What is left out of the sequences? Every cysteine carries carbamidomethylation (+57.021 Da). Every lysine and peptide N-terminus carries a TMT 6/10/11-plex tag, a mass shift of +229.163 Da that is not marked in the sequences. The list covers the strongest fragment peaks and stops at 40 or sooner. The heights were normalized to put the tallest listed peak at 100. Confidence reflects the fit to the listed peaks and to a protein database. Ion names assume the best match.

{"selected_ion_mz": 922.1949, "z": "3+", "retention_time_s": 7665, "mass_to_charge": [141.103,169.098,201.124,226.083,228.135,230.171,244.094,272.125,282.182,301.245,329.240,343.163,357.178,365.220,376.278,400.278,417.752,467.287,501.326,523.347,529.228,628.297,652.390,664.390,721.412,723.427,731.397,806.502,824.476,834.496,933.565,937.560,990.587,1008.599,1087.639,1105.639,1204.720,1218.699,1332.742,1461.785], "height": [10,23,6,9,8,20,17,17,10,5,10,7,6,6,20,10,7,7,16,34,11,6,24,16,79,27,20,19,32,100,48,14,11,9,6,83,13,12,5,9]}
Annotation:
376.278,y(1)+
523.347,y(2)+
652.390,y(3)+
723.427,y(4)+
824.476,y(5)+
937.560,y(6)+
1008.599,y(7)+
1204.720,y(9)+
329.240,b(1)+
400.278,b(2)+
501.326,b(3)+
664.390,b(4)+
721.412,b(5)+
834.496,b(6)+
933.565,b(7)+
990.587,b(8)+
1218.699,b(10)+
1332.742,b(11)+
1461.785,b(12)+
1087.639,y(8)-H2O+
301.245,a(1)+
806.502,a(6)+
141.103,internal PA-CO
169.098,internal PA
226.083,internal NE-H2O
228.135,internal LN
244.094,internal NE
272.125,internal VGD
282.182,internal PAL
343.163,internal DLN
357.178,internal LNE
230.171,whole tag
Best hit: VATYGIVGDLNEVVPALTAEFK, firm
Calculated mass: 2763.5464 Da
Precursor mass error: +5.9 ppm
Cleavages seen: 19 of 21
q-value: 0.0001
Source protein: Electron transfer flavoprotein alpha/beta-subunit (Dhaf_2775, B8FX80)
Position in protein: 398-419
Organism: Desulfitobacterium hafniense
Precursor neutral mass: 2763.563 Da
Order not shown by the fragments: D9-L10, V14-P15

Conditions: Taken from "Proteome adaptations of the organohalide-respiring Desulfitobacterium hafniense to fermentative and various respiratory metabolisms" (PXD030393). Taxon: Desulfitobacterium hafniense DCB-2. Enzyme: trypsin. Fragmentation was carried out by HCD, with Orbitrap Fusion Lumos as the instrument.